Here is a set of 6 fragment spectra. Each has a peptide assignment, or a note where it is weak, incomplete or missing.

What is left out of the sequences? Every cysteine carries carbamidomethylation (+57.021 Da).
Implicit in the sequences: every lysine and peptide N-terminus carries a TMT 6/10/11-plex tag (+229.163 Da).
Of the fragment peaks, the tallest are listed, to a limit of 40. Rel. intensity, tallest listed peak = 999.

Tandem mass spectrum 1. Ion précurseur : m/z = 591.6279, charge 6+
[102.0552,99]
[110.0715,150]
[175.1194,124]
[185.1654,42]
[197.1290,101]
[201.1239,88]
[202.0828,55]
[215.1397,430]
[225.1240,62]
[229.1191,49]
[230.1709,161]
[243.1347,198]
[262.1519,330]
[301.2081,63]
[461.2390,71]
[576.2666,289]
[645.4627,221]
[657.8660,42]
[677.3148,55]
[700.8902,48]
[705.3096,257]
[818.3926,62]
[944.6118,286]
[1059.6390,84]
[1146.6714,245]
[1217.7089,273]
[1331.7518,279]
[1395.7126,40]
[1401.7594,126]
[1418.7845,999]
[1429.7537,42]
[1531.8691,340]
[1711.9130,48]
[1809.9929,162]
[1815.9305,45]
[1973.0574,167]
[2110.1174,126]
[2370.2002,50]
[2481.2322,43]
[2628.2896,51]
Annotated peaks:
y1 +R: 175.1194
y2 +S: 262.1519
y10: 1395.7126
y12 +GK: 1809.9929
y13 +Y: 1973.0574
y14 +H: 2110.1174
y16 +ME: 2370.2002
y18 +EE: 2628.2896
b1 +A: 301.2081
b2 +C: 461.2390
b3 +D: 576.2666
b4 +E: 705.3096
b5 +L: 818.3926
y17-H2O: 2481.2322
a4: 677.3148
int. SGG: 202.0828
imm E: 102.0552
imm H: 110.0715
tag ion: 230.1709
Match: ACDELVEEMEHYGKWSGGKHHDSR
Chance of being right: 0.99
Calculated mass: 3543.7232 Da
Protein match: Procollagen-lysine,2-oxoglutarate 5-dioxygenase 2 (PLOD2, O00469)
Measured neutral mass: 3543.724 Da

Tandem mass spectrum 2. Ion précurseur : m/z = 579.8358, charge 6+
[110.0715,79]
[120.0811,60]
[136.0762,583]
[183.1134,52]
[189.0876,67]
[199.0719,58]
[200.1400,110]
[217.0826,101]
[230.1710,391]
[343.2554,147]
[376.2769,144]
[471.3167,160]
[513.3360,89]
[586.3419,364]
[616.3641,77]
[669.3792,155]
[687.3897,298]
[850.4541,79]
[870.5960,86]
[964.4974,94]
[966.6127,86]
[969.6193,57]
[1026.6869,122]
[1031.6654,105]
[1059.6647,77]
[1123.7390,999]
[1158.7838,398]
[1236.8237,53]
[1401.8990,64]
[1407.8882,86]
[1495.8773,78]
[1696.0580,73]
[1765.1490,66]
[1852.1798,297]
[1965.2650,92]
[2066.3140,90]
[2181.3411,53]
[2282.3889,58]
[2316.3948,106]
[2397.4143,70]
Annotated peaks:
y1 +K: 376.2769
y2 +H: 513.3360
y3 +K: 870.5960
y5 +GV: 1026.6869
y6 +P: 1123.7390
y7 +L: 1236.8237
y9 +GN: 1407.8882
y10 +K: 1765.1490
y11 +S: 1852.1798
y12 +I: 1965.2650
y13 +T: 2066.3140
y14 +D: 2181.3411
y15 +T: 2282.3889
y16 +D: 2397.4143
b1 +L: 343.2554
b2 +Q: 471.3167
b3 +D: 586.3419
b4 +T: 687.3897
b5 +Y: 850.4541
b6 +N: 964.4974
b4-H2O: 669.3792
int. DT-CO: 189.0876
int. DT-H2O: 199.0719
int. DT: 217.0826
int. SKGN: 616.3641
imm H: 110.0715
imm Y: 136.0762
tag ion: 230.1710
Match: LQDTYNLDTDTISKGNLPGVKHK
Chance of being right: 0.99
Calculated mass: 3472.9701 Da
Protein match: Prolyl 4-hydroxylase subunit alpha-1 (P4HA1, P13674)
Measured neutral mass: 3472.971 Da

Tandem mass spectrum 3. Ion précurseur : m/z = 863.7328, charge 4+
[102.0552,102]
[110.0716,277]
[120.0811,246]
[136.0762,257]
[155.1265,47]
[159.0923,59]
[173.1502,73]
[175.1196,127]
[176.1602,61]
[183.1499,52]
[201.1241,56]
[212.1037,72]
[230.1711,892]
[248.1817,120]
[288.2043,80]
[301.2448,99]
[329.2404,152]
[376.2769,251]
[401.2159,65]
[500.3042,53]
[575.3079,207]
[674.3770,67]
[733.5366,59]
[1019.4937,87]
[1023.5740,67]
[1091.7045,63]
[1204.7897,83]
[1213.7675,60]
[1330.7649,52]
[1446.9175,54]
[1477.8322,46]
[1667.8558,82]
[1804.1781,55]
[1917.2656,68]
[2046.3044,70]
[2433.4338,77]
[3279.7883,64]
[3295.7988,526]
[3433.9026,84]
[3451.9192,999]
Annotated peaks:
y1 +K: 376.2769
y2 +K: 733.5366
y5 +NML: 1091.7045
y6 +I: 1204.7897
y8 +LE: 1446.9175
y9 +K: 1804.1781
y10 +I: 1917.2656
y11 +E: 2046.3044
y14 +EEE: 2433.4338
b1 +V: 329.2404
b3 +MD: 575.3079
b4 +V: 674.3770
b7 +TED: 1019.4937
a1: 301.2448
precursor: 3451.9192
imm E: 102.0552
tag ion: 230.1711
Match: VMDVTEDEEEEIKLEINMLKK
Chance of being right: 0.99
Calculated mass: 3450.9013 Da
Protein match: Mitogen-activated protein kinase kinase kinase kinase 4 (MAP4K4, O95819)
Measured neutral mass: 3450.902 Da

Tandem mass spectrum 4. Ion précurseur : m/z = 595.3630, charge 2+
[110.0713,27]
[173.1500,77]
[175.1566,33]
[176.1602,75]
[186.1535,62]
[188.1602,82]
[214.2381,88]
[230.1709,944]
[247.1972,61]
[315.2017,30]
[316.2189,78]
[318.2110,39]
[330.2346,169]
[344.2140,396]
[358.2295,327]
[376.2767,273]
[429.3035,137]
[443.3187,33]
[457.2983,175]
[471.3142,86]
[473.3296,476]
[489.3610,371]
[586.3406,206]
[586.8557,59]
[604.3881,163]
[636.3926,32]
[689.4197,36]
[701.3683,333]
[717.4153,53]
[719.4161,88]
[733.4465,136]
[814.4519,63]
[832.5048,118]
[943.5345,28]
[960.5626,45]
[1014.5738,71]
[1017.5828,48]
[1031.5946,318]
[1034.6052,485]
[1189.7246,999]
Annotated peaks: none
Match: unassigned
Measured neutral mass: 1188.711 Da

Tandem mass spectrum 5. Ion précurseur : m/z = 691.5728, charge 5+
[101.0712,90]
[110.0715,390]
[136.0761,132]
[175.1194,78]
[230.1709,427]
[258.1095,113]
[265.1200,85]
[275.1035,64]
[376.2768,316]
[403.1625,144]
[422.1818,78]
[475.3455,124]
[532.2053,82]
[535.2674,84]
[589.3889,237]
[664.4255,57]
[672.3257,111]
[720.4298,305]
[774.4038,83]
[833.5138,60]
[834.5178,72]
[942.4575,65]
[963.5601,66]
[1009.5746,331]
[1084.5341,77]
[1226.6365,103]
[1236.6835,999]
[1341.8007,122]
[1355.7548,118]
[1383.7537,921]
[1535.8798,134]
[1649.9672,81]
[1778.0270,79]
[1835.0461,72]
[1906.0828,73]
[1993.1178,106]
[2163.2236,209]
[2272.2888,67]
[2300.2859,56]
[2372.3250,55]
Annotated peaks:
y1 +R: 175.1194
y3 +SC: 422.1818
y4 +L: 535.2674
y5 +H: 672.3257
y8 +AQA: 942.4575
y10 +AA: 1084.5341
b5: 774.4038
b8 +PLK: 1341.8007
b10 +HG: 1535.8798
imm Q: 101.0712
imm H: 110.0715
tag ion: 230.1709
Match: LAACEPLKHGLQGASLGHAAAAQAHLSCR
Chance of being right: 0.90
Calculated mass: 3452.8287 Da
Protein match: Transcription factor Gibbin (AHDC1, Q5TGY3)
Measured neutral mass: 3452.828 Da

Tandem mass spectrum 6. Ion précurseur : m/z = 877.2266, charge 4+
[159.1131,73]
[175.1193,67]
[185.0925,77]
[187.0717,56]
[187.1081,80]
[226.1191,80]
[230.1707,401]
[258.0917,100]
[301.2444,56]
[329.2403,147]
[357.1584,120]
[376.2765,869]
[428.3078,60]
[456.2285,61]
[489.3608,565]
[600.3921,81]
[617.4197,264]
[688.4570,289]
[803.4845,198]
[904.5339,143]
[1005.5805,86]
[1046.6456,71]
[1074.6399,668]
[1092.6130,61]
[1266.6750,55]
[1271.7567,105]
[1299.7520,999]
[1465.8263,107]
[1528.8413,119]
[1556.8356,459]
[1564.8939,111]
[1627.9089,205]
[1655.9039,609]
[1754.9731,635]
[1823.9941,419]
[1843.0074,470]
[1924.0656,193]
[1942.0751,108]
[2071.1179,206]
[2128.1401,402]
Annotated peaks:
y1 +K: 376.2765
y2 +L: 489.3608
y3 +Q: 617.4197
y4 +A: 688.4570
y5 +D: 803.4845
y6 +T: 904.5339
y7 +T: 1005.5805
y8 +S: 1092.6130
y10 +SS: 1266.6750
b1 +V: 329.2403
b2 +V: 428.3078
b5 +ECK: 1074.6399
b7 +PQ: 1299.7520
b9 +PC: 1556.8356
b10 +V: 1655.9039
b11 +V: 1754.9731
y3-NH3: 600.3921
b12-H2O: 1823.9941
a1: 301.2444
a5: 1046.6456
a7: 1271.7567
a9: 1528.8413
a10: 1627.9089
int. VS-CO: 159.1131
int. EG: 187.0717
int. VS: 187.1081
int. PQ: 226.1191
int. PC: 258.0917
int. PCV: 357.1584
int. PCVV: 456.2285
tag ion: 230.1707
Match: VVECKPQPCVVSVEGLSSSTTDAQLK
Chance of being right: 0.99
Calculated mass: 3504.8776 Da
Protein match: RNA-binding protein 33 (RBM33, Q96EV2)
Measured neutral mass: 3504.877 Da

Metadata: The material is from Homo sapiens. Protein digestion was performed with trypsin. The spectra were recorded on Q Exactive HF-X. Fragment peaks have been charge-reduced to 1+ wherever their charge could be determined.